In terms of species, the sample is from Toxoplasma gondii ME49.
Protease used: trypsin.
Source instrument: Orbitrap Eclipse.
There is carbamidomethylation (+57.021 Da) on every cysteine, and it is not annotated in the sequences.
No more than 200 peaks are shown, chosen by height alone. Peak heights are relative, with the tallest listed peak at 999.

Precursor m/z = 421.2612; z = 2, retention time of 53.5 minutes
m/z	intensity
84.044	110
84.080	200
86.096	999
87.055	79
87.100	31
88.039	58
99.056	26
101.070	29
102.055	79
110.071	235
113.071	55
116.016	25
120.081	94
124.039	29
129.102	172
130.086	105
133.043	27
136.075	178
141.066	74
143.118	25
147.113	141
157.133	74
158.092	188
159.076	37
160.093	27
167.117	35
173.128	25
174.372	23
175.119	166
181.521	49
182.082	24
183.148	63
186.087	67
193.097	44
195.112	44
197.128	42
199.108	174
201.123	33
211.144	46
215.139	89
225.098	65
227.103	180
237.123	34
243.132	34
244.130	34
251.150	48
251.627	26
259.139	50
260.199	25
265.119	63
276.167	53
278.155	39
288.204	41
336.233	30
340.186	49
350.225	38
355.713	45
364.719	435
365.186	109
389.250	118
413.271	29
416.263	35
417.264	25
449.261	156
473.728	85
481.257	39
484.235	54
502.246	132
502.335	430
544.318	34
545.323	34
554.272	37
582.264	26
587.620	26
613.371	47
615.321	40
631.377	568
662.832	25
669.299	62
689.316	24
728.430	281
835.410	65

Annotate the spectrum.
m/z 175.119: y1
m/z 276.167: y2
m/z 389.250: y3
m/z 502.335: y4
m/z 631.377: y5
m/z 728.430: y6
m/z 364.719: y6²⁺
m/z 211.144: b2
m/z 340.186: b3
m/z 158.092: y1-NH3
m/z 259.139: y2-NH3
m/z 613.371: y5-H2O
m/z 355.713: y6-H2O²⁺
m/z 183.148: a2
m/z 197.128: internal-LT-H2O
m/z 199.108: internal-PE-CO
m/z 215.139: internal-LT
m/z 227.103: internal-PE
m/z 243.132: internal-EL
m/z 84.044: imm(E-H2O)
m/z 86.096: imm(L/I)
m/z 102.055: imm(E)
m/z 87.100: imm(L/I) iso1

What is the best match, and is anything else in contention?
LPELLTR
Match probability: 99%